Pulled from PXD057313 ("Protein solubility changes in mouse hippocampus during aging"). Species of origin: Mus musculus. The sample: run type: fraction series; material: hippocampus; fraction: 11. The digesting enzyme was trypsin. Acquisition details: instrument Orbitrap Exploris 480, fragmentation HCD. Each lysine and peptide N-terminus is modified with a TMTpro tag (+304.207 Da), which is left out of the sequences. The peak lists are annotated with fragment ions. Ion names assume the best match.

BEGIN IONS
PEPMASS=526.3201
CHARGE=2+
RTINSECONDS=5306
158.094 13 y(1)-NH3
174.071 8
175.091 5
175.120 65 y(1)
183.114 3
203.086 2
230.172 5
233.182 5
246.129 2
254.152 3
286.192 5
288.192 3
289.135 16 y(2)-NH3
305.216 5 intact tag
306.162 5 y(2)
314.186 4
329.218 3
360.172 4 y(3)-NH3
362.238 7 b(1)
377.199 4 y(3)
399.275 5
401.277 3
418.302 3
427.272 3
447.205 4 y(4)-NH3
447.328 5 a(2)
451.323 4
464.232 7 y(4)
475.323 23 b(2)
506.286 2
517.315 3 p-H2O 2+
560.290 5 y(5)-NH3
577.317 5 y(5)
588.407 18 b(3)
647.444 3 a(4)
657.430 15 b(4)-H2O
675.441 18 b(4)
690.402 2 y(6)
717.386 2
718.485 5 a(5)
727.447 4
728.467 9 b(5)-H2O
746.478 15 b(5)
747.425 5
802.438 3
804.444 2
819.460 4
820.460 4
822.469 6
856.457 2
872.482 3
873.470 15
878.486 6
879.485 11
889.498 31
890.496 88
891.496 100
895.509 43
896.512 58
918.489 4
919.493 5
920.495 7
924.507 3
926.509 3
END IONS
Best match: GLLSAMR (confident)
Modifications: only the fixed ones; Precursor error: +7.2 ppm; Share of listed intensity explained: 35%; Protein's organism: Mus musculus; Neutral mass: 1050.626 Da